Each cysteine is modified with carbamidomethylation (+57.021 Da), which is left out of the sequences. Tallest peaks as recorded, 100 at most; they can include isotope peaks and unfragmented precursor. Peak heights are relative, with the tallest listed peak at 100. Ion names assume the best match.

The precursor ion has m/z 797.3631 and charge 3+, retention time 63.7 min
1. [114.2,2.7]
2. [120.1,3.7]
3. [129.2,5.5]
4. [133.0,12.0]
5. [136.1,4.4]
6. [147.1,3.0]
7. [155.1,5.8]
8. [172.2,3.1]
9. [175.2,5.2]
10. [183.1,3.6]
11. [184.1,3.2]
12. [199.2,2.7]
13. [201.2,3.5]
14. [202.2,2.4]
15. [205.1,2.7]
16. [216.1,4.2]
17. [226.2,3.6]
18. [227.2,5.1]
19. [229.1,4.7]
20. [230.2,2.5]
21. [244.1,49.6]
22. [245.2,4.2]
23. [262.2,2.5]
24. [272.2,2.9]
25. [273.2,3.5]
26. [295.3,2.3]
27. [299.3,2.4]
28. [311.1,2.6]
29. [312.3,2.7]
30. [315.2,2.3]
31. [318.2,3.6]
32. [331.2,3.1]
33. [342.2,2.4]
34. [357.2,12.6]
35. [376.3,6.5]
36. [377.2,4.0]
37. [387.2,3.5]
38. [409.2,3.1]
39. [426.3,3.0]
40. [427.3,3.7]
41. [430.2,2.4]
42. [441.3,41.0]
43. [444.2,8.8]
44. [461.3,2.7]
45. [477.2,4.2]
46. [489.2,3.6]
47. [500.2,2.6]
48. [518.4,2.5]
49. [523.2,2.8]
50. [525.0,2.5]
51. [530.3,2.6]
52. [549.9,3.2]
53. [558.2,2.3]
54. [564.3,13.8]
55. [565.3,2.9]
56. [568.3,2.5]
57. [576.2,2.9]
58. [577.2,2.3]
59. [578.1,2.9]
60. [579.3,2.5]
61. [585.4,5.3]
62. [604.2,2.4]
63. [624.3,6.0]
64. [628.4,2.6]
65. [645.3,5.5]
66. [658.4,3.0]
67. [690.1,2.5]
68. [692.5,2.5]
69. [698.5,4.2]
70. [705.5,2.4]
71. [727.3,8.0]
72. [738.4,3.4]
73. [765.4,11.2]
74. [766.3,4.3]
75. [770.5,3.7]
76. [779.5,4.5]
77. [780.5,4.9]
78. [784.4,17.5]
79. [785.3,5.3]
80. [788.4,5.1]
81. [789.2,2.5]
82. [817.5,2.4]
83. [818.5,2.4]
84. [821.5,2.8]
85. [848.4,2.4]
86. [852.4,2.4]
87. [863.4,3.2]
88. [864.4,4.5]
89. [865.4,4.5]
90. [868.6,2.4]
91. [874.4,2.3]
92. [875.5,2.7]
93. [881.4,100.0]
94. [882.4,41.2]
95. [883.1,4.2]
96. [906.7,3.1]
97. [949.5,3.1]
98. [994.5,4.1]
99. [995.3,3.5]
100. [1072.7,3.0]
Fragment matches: F immonium 120.1; Y immonium 136.1; y1 175.2; a2 216.1; b2 244.1; b3 357.2; b4-H2O 426.3; y8++ 441.3; b4 444.2; y4 477.2; b5 558.2; y5 564.3; y5 13C 565.3; b6 645.3; y6 727.3; y7 784.4; y7 13C 785.3; b8 874.4; y8 881.4; y8 13C 882.4; y9 994.5
Call: DQLSNSQTFM[Oxidation]GGNIPGYSSTNR [99%]
Molecular formula: C98H152N30O38S | Calculated monoisotopic mass: 2389.0605 Da | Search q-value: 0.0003 | Measured neutral mass: 2389.067 Da

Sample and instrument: Derived from Salmonella phage SPN3US. Sample details: material: cells; medium: M9CA medium with glucose. enzyme=trypsin. The mass spectrometer used for acquisition was Orbitrap Fusion Lumos. The fragment scans are low resolution (about ±0.5 m/z).